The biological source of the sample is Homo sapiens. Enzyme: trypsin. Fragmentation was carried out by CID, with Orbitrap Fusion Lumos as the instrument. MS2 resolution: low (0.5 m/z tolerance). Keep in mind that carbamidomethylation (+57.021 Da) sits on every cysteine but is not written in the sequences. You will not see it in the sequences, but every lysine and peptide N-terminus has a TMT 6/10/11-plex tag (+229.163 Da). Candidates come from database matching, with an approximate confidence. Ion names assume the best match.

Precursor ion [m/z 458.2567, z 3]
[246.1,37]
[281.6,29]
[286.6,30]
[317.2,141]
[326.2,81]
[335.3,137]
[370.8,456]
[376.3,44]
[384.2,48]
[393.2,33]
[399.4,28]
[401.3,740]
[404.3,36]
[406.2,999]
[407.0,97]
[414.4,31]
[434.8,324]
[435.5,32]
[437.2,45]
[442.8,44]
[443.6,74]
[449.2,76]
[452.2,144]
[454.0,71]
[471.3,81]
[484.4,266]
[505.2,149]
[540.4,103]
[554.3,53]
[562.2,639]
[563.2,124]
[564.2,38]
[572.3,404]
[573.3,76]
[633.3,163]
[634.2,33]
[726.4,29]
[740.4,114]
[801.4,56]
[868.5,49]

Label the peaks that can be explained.
y2 246.1, y3 406.2, y4 505.2, y5 562.2, y5(2+) 281.6, y6 633.3, y6(2+) 317.2, y8 801.4, y8(2+) 401.3, b3 471.3, b4 572.3, b5(2+) 335.3, b6 740.4, b6(2+) 370.8, b8 868.5, b8(2+) 434.8, b9(2+) 484.4, y9-H2O(2+) 442.8, b4-H2O 554.3, y3+i 407.0, y5+i 563.2, b4+i 573.3, y6+i 634.2

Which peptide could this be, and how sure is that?
AAVTPAAGVCAR, probability 99%